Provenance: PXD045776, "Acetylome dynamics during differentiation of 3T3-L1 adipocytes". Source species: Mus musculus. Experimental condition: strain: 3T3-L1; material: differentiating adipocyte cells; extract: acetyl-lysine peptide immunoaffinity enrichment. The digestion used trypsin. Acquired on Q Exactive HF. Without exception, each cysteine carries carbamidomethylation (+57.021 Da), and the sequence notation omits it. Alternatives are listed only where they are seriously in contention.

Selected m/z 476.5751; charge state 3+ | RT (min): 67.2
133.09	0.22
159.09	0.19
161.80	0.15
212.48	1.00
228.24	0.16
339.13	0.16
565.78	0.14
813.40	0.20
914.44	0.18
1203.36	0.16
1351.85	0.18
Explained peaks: 813.40 = y6, 914.44 = b7, 159.09 = W immonium
First choice: VDWLTEK[Acetyl]MHAR [0.60]
Measured neutral mass: 1426.703 Da